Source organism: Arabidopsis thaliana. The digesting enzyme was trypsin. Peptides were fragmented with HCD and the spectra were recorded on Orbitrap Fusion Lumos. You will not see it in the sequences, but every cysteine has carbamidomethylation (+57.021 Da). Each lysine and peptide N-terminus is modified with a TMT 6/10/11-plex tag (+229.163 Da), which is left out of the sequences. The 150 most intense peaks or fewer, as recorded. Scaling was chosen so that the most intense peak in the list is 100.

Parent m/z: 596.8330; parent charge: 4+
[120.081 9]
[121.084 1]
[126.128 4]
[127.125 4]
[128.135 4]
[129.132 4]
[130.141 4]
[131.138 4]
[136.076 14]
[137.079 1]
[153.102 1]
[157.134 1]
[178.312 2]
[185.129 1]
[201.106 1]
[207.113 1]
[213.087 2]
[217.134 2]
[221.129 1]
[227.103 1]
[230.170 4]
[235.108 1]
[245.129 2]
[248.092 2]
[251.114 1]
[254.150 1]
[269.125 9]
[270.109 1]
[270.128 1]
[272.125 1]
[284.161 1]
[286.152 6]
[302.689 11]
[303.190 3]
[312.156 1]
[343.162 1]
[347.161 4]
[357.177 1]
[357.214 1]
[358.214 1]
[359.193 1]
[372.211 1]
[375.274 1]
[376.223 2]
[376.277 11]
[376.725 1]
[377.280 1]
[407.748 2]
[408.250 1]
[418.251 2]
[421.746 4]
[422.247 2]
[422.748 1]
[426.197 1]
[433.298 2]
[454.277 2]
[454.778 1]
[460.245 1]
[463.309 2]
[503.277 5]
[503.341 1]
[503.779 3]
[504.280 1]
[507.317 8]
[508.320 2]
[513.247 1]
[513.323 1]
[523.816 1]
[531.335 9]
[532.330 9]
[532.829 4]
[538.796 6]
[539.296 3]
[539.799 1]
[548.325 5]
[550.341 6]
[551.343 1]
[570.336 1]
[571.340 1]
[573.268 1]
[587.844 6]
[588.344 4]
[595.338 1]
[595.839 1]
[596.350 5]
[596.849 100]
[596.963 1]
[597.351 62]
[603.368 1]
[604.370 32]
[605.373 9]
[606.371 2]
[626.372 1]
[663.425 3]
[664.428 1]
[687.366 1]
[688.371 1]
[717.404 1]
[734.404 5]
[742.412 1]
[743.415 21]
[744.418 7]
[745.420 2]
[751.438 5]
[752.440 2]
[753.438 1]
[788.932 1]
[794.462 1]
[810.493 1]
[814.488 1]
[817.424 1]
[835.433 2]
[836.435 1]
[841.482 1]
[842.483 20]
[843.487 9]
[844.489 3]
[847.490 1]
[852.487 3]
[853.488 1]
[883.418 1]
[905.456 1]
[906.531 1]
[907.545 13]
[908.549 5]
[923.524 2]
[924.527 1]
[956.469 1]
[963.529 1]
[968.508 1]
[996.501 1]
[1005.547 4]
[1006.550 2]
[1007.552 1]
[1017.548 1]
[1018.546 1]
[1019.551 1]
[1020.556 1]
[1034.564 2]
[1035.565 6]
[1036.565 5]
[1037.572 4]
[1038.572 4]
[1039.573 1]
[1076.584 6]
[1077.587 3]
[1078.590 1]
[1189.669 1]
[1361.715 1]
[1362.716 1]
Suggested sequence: TSLPDVYAIGDVATFPMK isolated at M+1
Reliability: 99%
Modifications: only the fixed ones | Monoisotopic mass: 2382.2911 Da | Intensity explained: 43% | Bond coverage: 14 of 17 | Neutral mass: 2383.303 Da (M+1 peak) | Stretches of unproven order: T1-S2, P4-D5, G10-D11
Fragment assignments: y1+ 376.277 | y2+ 507.317 | y3+ 604.370 | y3++ 302.689 | y4+ 751.438 | y4++ 376.223 | y5+ 852.487 | y6+ 923.524 | b2+ 418.251 | b3+ 531.335 | b5+ 743.415 | b6+ 842.483 | b7+ 1005.547 | b8+ 1076.584 | b9+ 1189.669 | b11+ 1361.715 | b3-H2O+ 513.323 | a3+ 503.341 | a6+ 814.488 | AI-CO internal 157.134 | AI internal 185.129 | YA-CO internal 207.113 | PD internal 213.087 | FP-CO internal 217.134 | YA internal 235.108 | FP internal 245.129 | GDV internal 272.125 | PDV internal 312.156 | GDVA internal 343.162 | AIGD internal 357.177 | F immonium 120.081 | Y immonium 136.076 | intact tag 230.170 | reporter 126.128 | reporter 127.125 | reporter 128.135 | reporter 129.132 | reporter 130.141 | reporter 131.138 | F immonium iso1 121.084 | Y immonium iso1 137.079 | y3++ iso1 303.190 | y4++ iso1 376.725 | y1+ iso1 377.280 | y2+ iso1 508.320 | y3+ iso1 605.373 | y3+ iso2 606.371 | b5+ iso1 744.418 | b5+ iso2 745.420 | y4+ iso1 752.440 | y4+ iso2 753.438 | b6+ iso1 843.487 | b6+ iso2 844.489 | y5+ iso1 853.488 | y6+ iso1 924.527 | b7+ iso1 1006.550 | b7+ iso2 1007.552 | b8+ iso1 1077.587 | b8+ iso2 1078.590 | b11+ iso1 1362.716